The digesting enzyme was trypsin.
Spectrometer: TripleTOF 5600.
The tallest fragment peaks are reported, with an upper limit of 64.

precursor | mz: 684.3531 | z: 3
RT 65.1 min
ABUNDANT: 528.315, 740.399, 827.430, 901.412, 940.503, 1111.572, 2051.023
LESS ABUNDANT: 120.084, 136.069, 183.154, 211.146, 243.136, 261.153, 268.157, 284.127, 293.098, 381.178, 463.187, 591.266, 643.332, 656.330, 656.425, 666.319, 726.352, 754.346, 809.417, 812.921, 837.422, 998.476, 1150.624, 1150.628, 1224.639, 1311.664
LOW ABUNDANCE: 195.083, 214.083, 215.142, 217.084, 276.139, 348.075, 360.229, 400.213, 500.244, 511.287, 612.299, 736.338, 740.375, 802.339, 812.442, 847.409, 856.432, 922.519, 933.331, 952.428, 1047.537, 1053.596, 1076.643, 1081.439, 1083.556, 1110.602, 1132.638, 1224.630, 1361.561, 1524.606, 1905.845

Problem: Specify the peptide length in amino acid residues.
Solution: The peptide has 18 residues.

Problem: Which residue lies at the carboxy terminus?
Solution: Lysine, K.

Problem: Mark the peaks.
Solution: [(261.153, "y2"), (360.229, "y3"), (528.315, "y5"), (643.332, "y6"), (740.399, "y7"), (827.430, "y8"), (940.503, "y9"), (1053.596, "y10"), (1150.628, "y11"), (754.346, "b6"), (901.412, "b7"), (998.476, "b8"), (1224.630, "b10"), (1311.664, "b11"), (656.330, "b11²⁺"), (511.287, "y5-NH3"), (809.417, "y8-H2O"), (1132.638, "y11-H2O"), (736.338, "b6-H2O"), (837.422, "b15-H2O²⁺"), (726.352, "a6"), (211.146, "PI internal"), (381.178, "PDPA internal"), (463.187, "SEM[Oxidation]V internal")]

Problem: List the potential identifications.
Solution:
- KYSEM[Oxidation]VFPILSPDPAVNK: confident